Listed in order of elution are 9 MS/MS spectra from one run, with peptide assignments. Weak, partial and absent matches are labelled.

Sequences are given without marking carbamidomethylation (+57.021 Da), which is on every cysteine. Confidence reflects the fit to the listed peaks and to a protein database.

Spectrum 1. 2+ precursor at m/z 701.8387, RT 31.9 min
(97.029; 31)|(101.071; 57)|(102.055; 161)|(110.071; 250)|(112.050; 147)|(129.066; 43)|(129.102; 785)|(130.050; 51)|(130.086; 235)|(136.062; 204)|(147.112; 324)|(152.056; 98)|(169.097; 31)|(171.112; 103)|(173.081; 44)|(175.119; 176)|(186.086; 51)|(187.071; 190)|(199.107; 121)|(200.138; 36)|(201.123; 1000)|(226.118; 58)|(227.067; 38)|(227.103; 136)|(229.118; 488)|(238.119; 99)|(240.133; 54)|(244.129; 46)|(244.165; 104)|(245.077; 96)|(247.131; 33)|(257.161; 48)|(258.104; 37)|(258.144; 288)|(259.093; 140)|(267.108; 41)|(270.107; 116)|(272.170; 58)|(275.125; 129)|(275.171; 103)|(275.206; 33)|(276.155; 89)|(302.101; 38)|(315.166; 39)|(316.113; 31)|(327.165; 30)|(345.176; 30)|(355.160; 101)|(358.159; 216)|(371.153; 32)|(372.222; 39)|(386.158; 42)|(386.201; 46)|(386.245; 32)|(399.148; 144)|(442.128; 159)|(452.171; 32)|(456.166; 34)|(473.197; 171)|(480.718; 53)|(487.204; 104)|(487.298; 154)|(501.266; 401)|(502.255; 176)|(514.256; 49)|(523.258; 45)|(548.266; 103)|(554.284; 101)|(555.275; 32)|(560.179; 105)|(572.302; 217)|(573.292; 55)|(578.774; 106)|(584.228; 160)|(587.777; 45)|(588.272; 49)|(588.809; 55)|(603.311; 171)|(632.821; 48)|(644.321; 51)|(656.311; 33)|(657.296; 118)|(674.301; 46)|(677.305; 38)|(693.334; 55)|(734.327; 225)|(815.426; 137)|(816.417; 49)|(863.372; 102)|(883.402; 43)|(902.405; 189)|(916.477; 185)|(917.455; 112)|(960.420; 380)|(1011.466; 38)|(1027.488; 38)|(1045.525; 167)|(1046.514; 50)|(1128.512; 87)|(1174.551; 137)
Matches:
#1 DLEQ[+0.9840]TDKAPEQK | 99%
Marked peaks: 201.123 -> a2; 129.102 -> y1-H2O; 229.118 -> b2; 501.266 -> y4; 147.112 -> y1; 258.144 -> y2-NH3; 130.086 -> y1-NH3; 572.302 -> y5; 358.159 -> b3; 902.405 -> b8; 916.477 -> y8; 1045.525 -> y9; 102.055 -> imm E; 259.093 -> EQ[+0.9840] internal; 815.426 -> y7; 1174.551 -> y10; 227.103 -> PE internal; 199.107 -> PE-CO internal; 578.774 -> y10-H2O^2; 487.204 -> b4; 275.171 -> y2; 355.160 -> PEQ internal; 554.284 -> y5-H2O; 1128.512 -> b10; 101.071 -> imm Q; 693.334 -> precursor-NH3^2; 644.321 -> y11^2; 514.256 -> y9-H2O^2; 257.161 -> y2-H2O; 244.129 -> DK internal; 386.201 -> y3-H2O; 523.258 -> y9^2; 587.777 -> y10^2; 315.166 -> DKA internal; 1027.488 -> y9-H2O; 200.138 -> KA internal; 555.275 -> y5-NH3; 169.097 -> AP internal; 345.176 -> TDK internal; 327.165 -> TDK-H2O internal

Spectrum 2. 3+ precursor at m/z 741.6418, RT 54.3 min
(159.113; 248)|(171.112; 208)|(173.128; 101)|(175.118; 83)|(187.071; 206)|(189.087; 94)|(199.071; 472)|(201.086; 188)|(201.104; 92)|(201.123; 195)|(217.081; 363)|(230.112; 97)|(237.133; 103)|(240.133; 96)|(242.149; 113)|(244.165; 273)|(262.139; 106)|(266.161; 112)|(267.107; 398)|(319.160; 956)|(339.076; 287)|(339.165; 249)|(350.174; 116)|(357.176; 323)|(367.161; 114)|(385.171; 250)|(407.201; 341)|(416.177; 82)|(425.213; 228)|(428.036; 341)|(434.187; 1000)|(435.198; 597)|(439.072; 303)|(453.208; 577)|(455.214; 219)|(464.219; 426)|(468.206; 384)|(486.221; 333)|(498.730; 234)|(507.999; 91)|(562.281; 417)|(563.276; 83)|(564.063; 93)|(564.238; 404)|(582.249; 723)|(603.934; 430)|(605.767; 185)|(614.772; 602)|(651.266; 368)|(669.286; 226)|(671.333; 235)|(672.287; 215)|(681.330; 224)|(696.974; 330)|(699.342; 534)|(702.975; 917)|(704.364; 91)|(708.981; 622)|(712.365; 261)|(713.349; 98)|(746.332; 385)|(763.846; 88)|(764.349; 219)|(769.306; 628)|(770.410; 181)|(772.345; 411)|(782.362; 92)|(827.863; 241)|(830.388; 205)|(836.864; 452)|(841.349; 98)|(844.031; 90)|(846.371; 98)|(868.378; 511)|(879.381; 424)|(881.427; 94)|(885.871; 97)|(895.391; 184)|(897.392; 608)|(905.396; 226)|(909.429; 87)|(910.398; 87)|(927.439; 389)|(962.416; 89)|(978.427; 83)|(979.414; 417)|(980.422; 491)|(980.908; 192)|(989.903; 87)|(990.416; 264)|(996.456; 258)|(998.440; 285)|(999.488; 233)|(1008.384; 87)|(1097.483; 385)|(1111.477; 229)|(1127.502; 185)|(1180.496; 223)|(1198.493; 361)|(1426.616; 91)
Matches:
#1 ESVHESIDTMS[+79.9663]PMHKN[+0.9840]GDK | 90%
Marked peaks: 434.187 -> y4; 319.160 -> y3; 582.249 -> b5; 769.306 -> y13-NH3^2; 708.981 -> precursor-H3PO4^3; 897.392 -> b8; 614.772 -> y11-H3PO4^2; 435.198 -> b4-H2O; 453.208 -> b4; 699.342 -> y6; 980.422 -> b9-H2O; 199.071 -> b2-H2O; 836.864 -> y15-H3PO4^2; 464.219 -> y8^2; 879.381 -> b8-H2O; 562.281 -> y5; 772.345 -> y14-H3PO4^2; 564.238 -> b5-H2O; 267.107 -> HE internal; 927.439 -> y8; 651.266 -> b6-H2O; 217.081 -> b2; 1198.493 -> b11-H3PO4; 998.440 -> b9; 996.456 -> y9-H3PO4; 498.730 -> y9-H3PO4^2; 1111.477 -> b10-H2O; 425.213 -> a4; 669.286 -> b6; 905.396 -> y16-H3PO4^2; 681.330 -> y6-H2O; 764.349 -> b7-H2O; 455.214 -> y8-H2O^2; 672.287 -> y12-H3PO4^2; 830.388 -> y7; 201.123 -> SI internal; 1127.502 -> y10-H3PO4; 350.174 -> y6^2; 266.161 -> HK internal; 262.139 -> y2; 237.133 -> VH internal; 173.128 -> SI-CO internal; 846.371 -> b15-H3PO4^2; 189.087 -> a2; 782.362 -> b7; 910.398 -> y8-NH3; 909.429 -> y8-H2O; 989.903 -> b18-H3PO4^2; 416.177 -> y4-H2O

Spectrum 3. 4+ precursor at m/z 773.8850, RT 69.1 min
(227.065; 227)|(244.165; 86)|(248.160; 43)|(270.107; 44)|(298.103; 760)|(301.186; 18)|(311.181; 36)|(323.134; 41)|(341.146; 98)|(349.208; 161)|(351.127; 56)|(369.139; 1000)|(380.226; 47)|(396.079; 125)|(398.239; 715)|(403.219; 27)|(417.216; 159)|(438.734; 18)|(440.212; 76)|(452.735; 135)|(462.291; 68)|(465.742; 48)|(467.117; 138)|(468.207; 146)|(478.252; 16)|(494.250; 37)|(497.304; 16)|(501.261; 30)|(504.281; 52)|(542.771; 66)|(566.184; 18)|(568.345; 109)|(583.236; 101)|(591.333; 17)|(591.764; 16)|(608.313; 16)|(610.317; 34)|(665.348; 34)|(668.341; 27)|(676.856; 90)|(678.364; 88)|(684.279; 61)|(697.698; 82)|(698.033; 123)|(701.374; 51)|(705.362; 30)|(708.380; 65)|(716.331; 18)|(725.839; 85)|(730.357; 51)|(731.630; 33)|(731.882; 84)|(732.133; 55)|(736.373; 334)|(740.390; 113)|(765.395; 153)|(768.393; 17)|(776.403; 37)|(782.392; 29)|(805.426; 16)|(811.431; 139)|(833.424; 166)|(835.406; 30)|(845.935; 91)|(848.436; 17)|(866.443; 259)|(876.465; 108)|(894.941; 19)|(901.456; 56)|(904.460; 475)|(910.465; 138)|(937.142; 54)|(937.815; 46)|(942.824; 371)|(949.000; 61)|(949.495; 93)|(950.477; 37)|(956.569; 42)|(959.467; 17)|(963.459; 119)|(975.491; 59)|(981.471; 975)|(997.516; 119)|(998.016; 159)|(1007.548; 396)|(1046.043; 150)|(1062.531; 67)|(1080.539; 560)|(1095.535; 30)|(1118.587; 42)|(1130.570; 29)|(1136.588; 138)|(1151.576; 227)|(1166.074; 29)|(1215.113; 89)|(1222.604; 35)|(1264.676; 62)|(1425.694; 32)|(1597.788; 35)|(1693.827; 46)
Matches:
#1 APPGRPEAQPPPLS[+79.9663]SEHKEPVAGDAVPGPK | 60%
#2 APPGRPEAQPPPLSS[+79.9663]EHKEPVAGDAVPGPK | 40%
Same sequence; the site is what is uncertain.
Marked peaks (first sequence): 398.239 -> y4; 1080.539 -> b11-H2O; 904.460 -> b9; 1007.548 -> y11; 998.016 -> y20-H3PO4^2 isotope; 1046.043 -> y21-H3PO4^2; 811.431 -> y9; 1136.588 -> y12; 452.735 -> b9^2; 997.516 -> y20-H3PO4^2; 740.390 -> y8; 568.345 -> y6; 876.465 -> a9; 949.495 -> y19-H3PO4^2 isotope; 244.165 -> y2; 440.212 -> PVAGD internal; 1264.676 -> y13; 949.000 -> y19-H3PO4^2; 975.491 -> y28^3; 504.281 -> y11^2; 701.374 -> y14^2; 730.357 -> y21^3; 380.226 -> y4-H2O; 1118.587 -> y12-H2O; 776.403 -> b8; 311.181 -> PGR internal; 501.261 -> b10^2; 705.362 -> b7; 301.186 -> y3; 608.313 -> PGRPEA internal; 497.304 -> y5

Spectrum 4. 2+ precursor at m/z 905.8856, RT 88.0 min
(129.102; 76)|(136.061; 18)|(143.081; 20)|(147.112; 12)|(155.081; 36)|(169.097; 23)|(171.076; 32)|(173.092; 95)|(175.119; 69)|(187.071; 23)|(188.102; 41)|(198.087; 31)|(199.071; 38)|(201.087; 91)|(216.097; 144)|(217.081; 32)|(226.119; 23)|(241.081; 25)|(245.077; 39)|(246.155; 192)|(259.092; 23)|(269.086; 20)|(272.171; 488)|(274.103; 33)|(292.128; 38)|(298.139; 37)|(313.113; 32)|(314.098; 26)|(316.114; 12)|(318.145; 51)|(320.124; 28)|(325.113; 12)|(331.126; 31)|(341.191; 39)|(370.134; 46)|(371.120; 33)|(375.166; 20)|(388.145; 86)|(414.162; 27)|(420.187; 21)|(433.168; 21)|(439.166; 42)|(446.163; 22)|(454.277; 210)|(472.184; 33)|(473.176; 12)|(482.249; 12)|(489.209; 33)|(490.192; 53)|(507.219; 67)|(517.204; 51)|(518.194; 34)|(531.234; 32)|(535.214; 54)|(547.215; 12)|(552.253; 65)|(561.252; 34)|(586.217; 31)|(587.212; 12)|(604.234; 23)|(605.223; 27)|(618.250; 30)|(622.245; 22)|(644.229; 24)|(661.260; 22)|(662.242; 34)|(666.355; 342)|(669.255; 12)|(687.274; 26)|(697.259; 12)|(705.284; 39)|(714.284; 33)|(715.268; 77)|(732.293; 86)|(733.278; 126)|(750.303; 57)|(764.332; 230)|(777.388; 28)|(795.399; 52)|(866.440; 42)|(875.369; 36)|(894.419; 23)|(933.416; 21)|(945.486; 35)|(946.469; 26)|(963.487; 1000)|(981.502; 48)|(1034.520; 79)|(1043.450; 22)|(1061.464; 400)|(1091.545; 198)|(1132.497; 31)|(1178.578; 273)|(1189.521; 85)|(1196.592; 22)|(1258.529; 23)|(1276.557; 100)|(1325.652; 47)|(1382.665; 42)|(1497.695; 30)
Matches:
#1 NTN[+0.9840]GFSGAPAEPDLS[+79.9663]PR | 90%
Marked peaks: 963.487 -> y9-H3PO4; 272.171 -> y2; 1061.464 -> y9; 666.355 -> y6-H3PO4; 1178.578 -> y12-H3PO4; 764.332 -> y6; 454.277 -> y4-H3PO4; 1091.545 -> y11-H3PO4; 216.097 -> b2; 733.278 -> b8-NH3; 1276.557 -> y12; 173.092 -> AE-CO internal; 201.087 -> AE internal; 732.293 -> b8-H2O; 388.145 -> b4; 1189.521 -> y11; 1034.520 -> y10-H3PO4; 175.119 -> y1; 507.219 -> a5; 552.253 -> y4; 750.303 -> b8; 535.214 -> b5; 795.399 -> y7-H3PO4; 517.204 -> b5-H2O; 1325.652 -> y13-H3PO4; 370.134 -> b4-H2O; 866.440 -> y8-H3PO4; 439.166 -> y3; 1382.665 -> y14-H3PO4; 188.102 -> a2; 341.191 -> y3-H3PO4; 292.128 -> GFS internal; 199.071 -> b2-NH3; 298.139 -> PAE internal; 875.369 -> y7-H2O; 662.242 -> b7-NH3; 371.120 -> b4-NH3; 274.103 -> TN[+0.9840]G internal; 531.234 -> y9^2; 217.081 -> TN[+0.9840] internal; 313.113 -> b3-H2O; 198.087 -> b2-H2O; 1132.497 -> y10; 331.126 -> b3; 1497.695 -> y15-H3PO4; 320.124 -> N[+0.9840]GF internal; 605.223 -> b6-NH3; 314.098 -> b3-NH3; 604.234 -> b6-H2O; 226.119 -> GAP internal; 169.097 -> AP internal; 1043.450 -> y9-H2O; 661.260 -> b7-H2O; 622.245 -> b6; 482.249 -> y9-H3PO4^2

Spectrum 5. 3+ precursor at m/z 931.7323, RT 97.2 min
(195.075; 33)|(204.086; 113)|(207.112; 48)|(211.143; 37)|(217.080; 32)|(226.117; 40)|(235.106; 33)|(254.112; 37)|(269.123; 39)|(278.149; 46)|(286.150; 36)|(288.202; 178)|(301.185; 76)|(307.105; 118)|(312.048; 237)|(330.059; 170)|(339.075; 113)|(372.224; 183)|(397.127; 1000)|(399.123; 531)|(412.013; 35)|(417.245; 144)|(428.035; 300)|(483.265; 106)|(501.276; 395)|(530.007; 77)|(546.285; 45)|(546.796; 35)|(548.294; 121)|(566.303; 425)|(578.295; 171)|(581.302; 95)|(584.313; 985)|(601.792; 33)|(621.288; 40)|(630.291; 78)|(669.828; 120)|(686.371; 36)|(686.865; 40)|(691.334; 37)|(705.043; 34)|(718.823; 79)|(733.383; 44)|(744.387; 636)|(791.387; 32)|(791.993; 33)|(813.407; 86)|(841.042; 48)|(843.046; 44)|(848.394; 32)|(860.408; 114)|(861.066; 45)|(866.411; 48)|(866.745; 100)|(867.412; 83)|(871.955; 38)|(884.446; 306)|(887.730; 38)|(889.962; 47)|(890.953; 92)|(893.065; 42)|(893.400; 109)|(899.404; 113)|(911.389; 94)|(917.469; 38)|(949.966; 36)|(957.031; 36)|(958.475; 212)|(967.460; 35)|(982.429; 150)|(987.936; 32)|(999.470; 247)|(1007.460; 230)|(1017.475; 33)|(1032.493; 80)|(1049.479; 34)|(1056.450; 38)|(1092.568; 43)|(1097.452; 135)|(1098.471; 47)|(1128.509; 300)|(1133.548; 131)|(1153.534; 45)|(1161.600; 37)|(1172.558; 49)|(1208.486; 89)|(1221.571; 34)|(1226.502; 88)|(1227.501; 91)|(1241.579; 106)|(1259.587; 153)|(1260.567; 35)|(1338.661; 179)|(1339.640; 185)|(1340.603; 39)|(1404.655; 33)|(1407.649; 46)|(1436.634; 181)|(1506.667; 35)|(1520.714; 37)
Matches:
#1 ERSKT[+79.9663]PPSNLS[+79.9663]PIEDAS[+79.9663]PTEELR | 90%
#2 ERS[+79.9663]KTPPSNLS[+79.9663]PIEDAS[+79.9663]PTEELR | 5%
Same sequence; the site is what is uncertain.
Marked peaks (first sequence): 584.313 -> b5-H3PO4; 744.387 -> y6; 501.276 -> b4; 884.446 -> y8-H3PO4; 1128.509 -> y10-H3PO4; 999.470 -> y9-H3PO4; 1007.460 -> y18-H3PO4^2; 1436.634 -> y12; 1338.661 -> y12-H3PO4; 288.202 -> y2; 1259.587 -> b11-H3PO4; 982.429 -> y8; 417.245 -> y3; 1097.452 -> y9; 669.828 -> y12-H3PO4^2; 483.265 -> b4-H2O; 1241.579 -> y11-H3PO4; 911.389 -> y7; 1227.501 -> y10 isotope; 1208.486 -> y10-H2O; 1226.502 -> y10; 813.407 -> y7-H3PO4; 718.823 -> y12^2; 630.291 -> b11-H3PO4^2; 1172.558 -> b10-H2O; 546.285 -> y4; 1092.568 -> b10-H3PO4; 269.123 -> b2-NH3; 1056.450 -> y18^2; 211.143 -> PI internal; 286.150 -> b2; 546.796 -> b10-H3PO4^2

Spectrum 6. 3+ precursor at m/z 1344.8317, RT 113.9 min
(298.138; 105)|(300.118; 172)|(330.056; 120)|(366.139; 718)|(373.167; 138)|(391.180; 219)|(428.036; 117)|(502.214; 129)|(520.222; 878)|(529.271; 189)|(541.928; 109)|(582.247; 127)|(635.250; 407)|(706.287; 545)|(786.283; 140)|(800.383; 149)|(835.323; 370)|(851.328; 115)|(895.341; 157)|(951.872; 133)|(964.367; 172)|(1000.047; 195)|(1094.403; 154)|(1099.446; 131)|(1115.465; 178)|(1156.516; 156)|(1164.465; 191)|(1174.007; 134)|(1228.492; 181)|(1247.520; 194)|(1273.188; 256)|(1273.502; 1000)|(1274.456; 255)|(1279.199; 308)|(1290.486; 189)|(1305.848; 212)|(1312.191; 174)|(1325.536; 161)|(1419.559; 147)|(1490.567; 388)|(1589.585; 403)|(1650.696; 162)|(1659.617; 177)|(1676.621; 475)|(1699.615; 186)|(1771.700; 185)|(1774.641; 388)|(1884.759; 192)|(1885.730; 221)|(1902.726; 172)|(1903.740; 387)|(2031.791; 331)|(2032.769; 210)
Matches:
#1 ESVAS[+79.9663]GDDRAEEDMDEAIEKGEAEQS[+79.9663]EEEADEEDK as its M+1 isotope | 55%
#2 ES[+79.9663]VASGDDRAEEDMDEAIEKGEAEQS[+79.9663]EEEADEEDK as its M+1 isotope | 30%
Same sequence; the site is what is uncertain.
Marked peaks (first sequence): 1273.502 -> b24-H3PO4^2; 520.222 -> y4; 706.287 -> y6; 1676.621 -> y15-H3PO4; 635.250 -> y5; 1589.585 -> b15-H3PO4; 1490.567 -> y13-H3PO4; 1774.641 -> y15; 1903.740 -> y16 isotope; 835.323 -> y7; 2031.791 -> y17; 391.180 -> y3; 1164.465 -> y20-NH3^2; 1290.486 -> y11-H3PO4; 1699.615 -> y14-H2O; 1228.492 -> b12-H3PO4; 1902.726 -> y16; 964.367 -> y8; 895.341 -> b17-H3PO4^2; 1419.559 -> y12-H3PO4; 373.167 -> y3-H2O; 951.872 -> y16^2; 1099.446 -> b11-H3PO4; 502.214 -> y4-H2O; 298.138 -> b3-H2O

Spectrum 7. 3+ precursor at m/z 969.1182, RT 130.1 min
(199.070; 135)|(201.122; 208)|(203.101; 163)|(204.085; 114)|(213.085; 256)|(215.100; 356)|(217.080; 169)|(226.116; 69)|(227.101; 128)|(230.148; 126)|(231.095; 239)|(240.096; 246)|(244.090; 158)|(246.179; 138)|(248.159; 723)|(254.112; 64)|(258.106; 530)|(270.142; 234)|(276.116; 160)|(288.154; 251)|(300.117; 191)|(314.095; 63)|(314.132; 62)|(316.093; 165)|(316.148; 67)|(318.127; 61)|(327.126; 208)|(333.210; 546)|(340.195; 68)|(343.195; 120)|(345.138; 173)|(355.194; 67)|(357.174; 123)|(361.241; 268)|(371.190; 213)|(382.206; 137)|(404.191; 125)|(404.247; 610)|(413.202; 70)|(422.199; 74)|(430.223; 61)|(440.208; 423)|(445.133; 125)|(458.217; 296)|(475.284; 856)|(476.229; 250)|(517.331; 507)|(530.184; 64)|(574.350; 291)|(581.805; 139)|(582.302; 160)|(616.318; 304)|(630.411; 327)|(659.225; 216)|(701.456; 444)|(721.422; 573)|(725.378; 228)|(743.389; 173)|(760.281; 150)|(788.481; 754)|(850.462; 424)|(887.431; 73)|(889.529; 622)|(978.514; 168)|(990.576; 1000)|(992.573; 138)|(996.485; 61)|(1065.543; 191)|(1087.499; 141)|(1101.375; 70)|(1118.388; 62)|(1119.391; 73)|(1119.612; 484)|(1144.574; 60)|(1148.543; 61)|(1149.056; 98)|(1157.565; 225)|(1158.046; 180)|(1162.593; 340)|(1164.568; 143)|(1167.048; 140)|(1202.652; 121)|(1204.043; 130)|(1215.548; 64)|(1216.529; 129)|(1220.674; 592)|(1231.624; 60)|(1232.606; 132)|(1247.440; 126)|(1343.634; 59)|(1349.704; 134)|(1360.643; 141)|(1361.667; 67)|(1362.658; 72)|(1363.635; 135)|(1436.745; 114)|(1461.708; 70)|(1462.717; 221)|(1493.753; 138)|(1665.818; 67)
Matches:
#1 TSSLSPGLNTS[+79.9663]NGDGSETETTSAILASVK as its M+1 isotope | 45%
#2 TSSLSPGLNT[+79.9663]SNGDGSETETTSAILASVK as its M+1 isotope | 30%
#3 TSSLSPGLNT[+79.9663]SN[+0.9840]GDGSETETTSAILASVK | 15%
Marked peaks (first sequence): 990.576 -> y10; 788.481 -> y8; 889.529 -> y9; 404.247 -> y4; 1220.674 -> y12; 333.210 -> y3; 258.106 -> b3-H2O; 517.331 -> y5; 1119.612 -> y11; 701.456 -> y7; 630.411 -> y6; 458.217 -> b5-H2O; 288.154 -> SSL internal; 476.229 -> b5; 270.142 -> SSL-H2O internal; 725.378 -> b8-H2O; 371.190 -> b4-H2O; 300.117 -> SET-H2O internal; 743.389 -> b8; 276.116 -> b3; 246.179 -> y2; 1493.753 -> y15; 382.206 -> PGLN internal; 1349.704 -> y13; 1202.652 -> y12-H2O; 1436.745 -> y14; 355.194 -> LSPG internal; 1665.818 -> y17; 318.127 -> SET internal

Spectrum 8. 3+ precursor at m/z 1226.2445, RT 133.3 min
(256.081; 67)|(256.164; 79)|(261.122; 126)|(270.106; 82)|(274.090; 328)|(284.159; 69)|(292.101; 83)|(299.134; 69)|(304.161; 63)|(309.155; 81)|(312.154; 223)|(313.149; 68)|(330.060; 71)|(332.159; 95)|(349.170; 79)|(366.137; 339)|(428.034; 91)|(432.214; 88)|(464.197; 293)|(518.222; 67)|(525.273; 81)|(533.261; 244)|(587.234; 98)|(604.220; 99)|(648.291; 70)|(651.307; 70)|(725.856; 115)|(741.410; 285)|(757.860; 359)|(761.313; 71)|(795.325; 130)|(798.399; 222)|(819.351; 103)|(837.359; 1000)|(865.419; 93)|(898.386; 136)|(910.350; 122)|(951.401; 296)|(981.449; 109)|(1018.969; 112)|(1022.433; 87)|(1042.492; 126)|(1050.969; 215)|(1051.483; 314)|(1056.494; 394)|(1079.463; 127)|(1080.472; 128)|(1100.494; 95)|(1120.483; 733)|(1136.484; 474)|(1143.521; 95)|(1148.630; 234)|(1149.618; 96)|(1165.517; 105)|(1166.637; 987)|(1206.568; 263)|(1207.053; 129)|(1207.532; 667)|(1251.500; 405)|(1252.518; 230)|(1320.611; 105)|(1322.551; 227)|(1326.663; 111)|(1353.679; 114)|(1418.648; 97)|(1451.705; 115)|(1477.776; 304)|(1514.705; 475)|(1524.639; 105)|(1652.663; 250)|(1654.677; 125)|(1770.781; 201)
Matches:
#1 LAALKDEPQTVPDVPSFGES[+79.9663]PPLSPIDM[+15.9949]DTQER as its M+1 isotope | 50%
#2 LAALKDEPQTVPDVPS[+79.9663]FGESPPLSPIDM[+15.9949]DTQER as its M+1 isotope | 40%
Same sequence; the site is what is uncertain.
Marked peaks (first sequence): 1166.637 -> b11; 1120.483 -> y9; 1207.532 -> y10; 1514.705 -> y13; 1056.494 -> y9-CH4SO; 757.860 -> y13^2; 1477.776 -> b14; 741.410 -> b7; 1206.568 -> y22-H3PO4^2; 533.261 -> y4; 1148.630 -> b11-H2O; 312.154 -> VPD internal; 1050.969 -> y19-H3PO4^2; 795.325 -> y6; 910.350 -> y7; 725.856 -> y13-CH4SO^2; 1320.611 -> y11; 1149.618 -> b11-NH3; 332.159 -> PSF internal; 1143.521 -> y10-CH4SO; 1100.494 -> y20-H3PO4^2; 432.214 -> y3; 525.273 -> b10-H2O^2; 256.164 -> b3; 648.291 -> y5; 284.159 -> VPS internal; 518.222 -> PSFGE internal; 304.161 -> y2

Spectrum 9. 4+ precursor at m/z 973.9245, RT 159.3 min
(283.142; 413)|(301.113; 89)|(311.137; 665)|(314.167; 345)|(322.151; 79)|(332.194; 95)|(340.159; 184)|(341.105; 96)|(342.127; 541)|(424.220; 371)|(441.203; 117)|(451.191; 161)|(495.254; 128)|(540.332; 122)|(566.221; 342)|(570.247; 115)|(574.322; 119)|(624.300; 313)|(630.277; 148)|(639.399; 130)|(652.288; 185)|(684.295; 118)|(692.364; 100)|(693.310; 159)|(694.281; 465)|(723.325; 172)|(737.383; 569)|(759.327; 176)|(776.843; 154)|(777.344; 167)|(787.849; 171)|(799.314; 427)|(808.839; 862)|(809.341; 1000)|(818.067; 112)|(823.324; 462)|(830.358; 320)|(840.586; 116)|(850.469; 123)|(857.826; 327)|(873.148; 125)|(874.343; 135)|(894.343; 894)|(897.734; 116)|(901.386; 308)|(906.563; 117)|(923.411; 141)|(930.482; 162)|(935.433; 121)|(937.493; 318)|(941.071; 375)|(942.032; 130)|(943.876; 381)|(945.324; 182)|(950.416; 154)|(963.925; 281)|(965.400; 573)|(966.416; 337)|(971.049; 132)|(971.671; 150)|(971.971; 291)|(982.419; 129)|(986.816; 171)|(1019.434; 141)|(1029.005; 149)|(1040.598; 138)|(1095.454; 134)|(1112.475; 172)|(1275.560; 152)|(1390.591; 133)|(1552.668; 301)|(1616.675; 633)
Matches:
#1 YFLAELLSEPNQTENDALEPEDLS[+79.9663]QAAEQDEM[+15.9949]R as its M+1 isotope | 70%
#2 YFLAELLSEPNQTEN[+0.9840]DALEPEDLS[+79.9663]QAAEQDEM[+15.9949]R | 15%
#3 YFLAELLSEPN[+0.9840]QTENDALEPEDLS[+79.9663]QAAEQDEM[+15.9949]R | 10%
The extra dalton could be deamidation or an isotope peak.
Marked peaks (first sequence): 809.341 -> y14-H3PO4^2 isotope; 894.343 -> y7; 808.839 -> y14-H3PO4^2; 311.137 -> b2; 1616.675 -> y14-H3PO4; 965.400 -> y8; 737.383 -> b6; 342.127 -> PED internal; 694.281 -> y5; 823.324 -> y6; 283.142 -> a2; 424.220 -> b3; 314.167 -> LAE internal; 566.221 -> y4; 857.826 -> y14^2; 830.358 -> y7-CH4SO; 937.493 -> b8; 624.300 -> b5; 340.159 -> PNQ internal; 759.327 -> y6-CH4SO; 451.191 -> y3; 1275.560 -> y11-H3PO4; 630.277 -> y5-CH4SO; 1390.591 -> y12-H3PO4; 495.254 -> b4; 850.469 -> b7; 684.295 -> PNQTEN internal; 441.203 -> PNQT internal; 570.247 -> PNQTE internal; 332.194 -> FLA internal; 301.113 -> NDA internal; 322.151 -> y2

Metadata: The study's record names Macaca mulatta and Rattus norvegicus. Sample details: material: dorsolateral prefrontal cortex; time: 7 years of age; age group: young; extract: heat-stable fraction, TiO2 phosphopeptide enrichment. The digestion used trypsin. Acquisition was done on Q Exactive.